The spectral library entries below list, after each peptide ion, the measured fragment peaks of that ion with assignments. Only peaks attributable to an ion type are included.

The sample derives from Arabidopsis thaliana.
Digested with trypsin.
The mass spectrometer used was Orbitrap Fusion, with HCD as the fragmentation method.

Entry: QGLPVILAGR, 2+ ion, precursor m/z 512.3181
86.096	145	imm. L/I
168.076	161	b2-H2O+
169.060	45	b2-NH3+
169.133	179	int(PV-CO)
186.087	196	b2+
197.128	94	int(PV)
281.161	118	b3-H2O+
282.145	153	b3-NH3+
299.172	244	b3+
303.177	52	y3+
363.237	127	y7++
416.262	125	y4+
503.315	257	precursor-H2O++
529.345	255	y5+
628.413	87	y6+
725.467	999	y7+
838.548	52	y8+
Conf.: 0.99

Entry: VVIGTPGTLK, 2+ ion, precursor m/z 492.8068
86.096	306	imm. L/I
159.076	45	int(GT)
171.149	999	a2+
199.144	460	b2+
256.129	65	int(GTP)
369.214	51	int(IGTP)
384.735	57	y8-H2O++
497.308	71	y5-H2O+
515.318	633	y5+
616.366	80	y6+
655.376	143	y7-H2O+
673.386	461	y7+
768.458	123	y8-H2O+
786.469	765	y8+
885.537	46	y9+
Conf.: 0.99